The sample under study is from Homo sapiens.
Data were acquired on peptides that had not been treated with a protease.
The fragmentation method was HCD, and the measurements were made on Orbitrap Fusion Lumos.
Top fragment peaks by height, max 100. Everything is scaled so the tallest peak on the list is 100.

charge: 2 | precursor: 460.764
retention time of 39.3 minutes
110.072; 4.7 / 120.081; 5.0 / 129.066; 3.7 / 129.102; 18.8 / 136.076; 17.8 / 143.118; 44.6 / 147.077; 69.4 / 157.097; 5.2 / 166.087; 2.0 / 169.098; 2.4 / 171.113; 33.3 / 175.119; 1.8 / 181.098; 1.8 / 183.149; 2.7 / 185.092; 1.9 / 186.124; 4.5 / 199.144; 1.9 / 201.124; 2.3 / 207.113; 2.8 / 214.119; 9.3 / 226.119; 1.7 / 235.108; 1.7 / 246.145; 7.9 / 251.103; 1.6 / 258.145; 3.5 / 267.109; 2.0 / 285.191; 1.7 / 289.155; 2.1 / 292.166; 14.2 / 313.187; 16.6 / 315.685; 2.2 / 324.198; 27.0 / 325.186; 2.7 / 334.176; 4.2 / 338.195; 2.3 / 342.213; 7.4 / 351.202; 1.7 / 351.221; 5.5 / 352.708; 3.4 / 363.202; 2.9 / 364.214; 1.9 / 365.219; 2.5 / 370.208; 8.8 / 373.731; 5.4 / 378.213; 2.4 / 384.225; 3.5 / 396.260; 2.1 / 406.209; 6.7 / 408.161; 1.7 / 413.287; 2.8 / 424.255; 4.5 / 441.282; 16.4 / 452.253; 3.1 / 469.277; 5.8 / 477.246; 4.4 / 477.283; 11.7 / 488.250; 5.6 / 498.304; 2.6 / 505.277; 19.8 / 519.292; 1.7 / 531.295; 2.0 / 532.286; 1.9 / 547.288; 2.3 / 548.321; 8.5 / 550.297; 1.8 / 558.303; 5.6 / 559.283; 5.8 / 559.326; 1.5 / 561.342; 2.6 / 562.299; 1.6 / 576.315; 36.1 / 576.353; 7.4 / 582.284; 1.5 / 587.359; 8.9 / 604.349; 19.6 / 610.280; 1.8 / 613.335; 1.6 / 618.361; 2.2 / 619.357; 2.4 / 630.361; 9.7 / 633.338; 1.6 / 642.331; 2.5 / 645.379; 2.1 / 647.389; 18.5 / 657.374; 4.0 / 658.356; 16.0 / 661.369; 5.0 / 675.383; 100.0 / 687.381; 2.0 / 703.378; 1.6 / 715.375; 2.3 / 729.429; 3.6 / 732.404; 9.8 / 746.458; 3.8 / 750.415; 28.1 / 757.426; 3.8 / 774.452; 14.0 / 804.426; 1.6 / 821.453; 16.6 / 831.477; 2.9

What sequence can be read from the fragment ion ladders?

Precursor at m/z 460.764 and 2+, hence neutral mass 919.513 Da.

With water plus a proton (19.018) as the starting point, the y ladder from the C-terminus reads:
y 147.077: +128.059 = possibly Q, or A + G
y 246.145: +99.068 = V
y 750.415: +504.270 = a gap that this step does not resolve
y 821.453: +71.038 = A
From the last y ion to the whole peptide (MH+): 99.07 = V

b ladder from the N-terminus, baseline proton = 1.007:
b2 171.113: +170.106 = possibly A + V, or G + L/I
b3 334.176: +163.063 = Y
b5 576.315: +242.139 = possibly E + L/I, or K + N
b6 675.383: +99.068 = V
b7 774.452: +99.069 = V
b8 831.477: +57.025 = G
From the final b ion to the full peptide (MH+, water subtracted): 71.03 = A

So far the sequence reads VAY{242.139}VVGA, with masses in place of the unread parts.

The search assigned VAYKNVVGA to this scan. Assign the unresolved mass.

242.139: KN, 242.138 by calculation
Whole peptide: calculated 919.513 Da, measured 919.513.

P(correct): 99%
Annotation: 129.066 = y2-H2O, 129.102 = int. VG-CO, 136.076 = Y immonium, 143.118 = a2, 147.077 = y2, 157.097 = int. VG, 171.113 = b2, 186.124 = int. NV-CO, 199.144 = int. VV, 207.113 = int. AY-CO, 214.119 = int. NV, 235.108 = int. AY, 246.145 = y3, 292.166 = int. YK, 313.187 = int. NVV, 334.176 = b3, 338.195 = b6^2, 342.213 = int. KNV, 363.202 = int. AYK, 370.208 = int. NVVG, 406.209 = int. YKN, 441.282 = int. KNVV, 452.253 = precursor-NH3^2, 477.246 = int. AYKN, 505.277 = int. YKNV, 548.321 = a5, 558.303 = b5-H2O, 559.283 = b5-NH3, 576.315 = b5, 647.389 = a6, 657.374 = b6-H2O, 658.356 = b6-NH3, 675.383 = b6, 746.458 = a7, 750.415 = y7, 757.426 = b7-NH3, 774.452 = b7, 804.426 = y8-NH3, 821.453 = y8, 831.477 = b8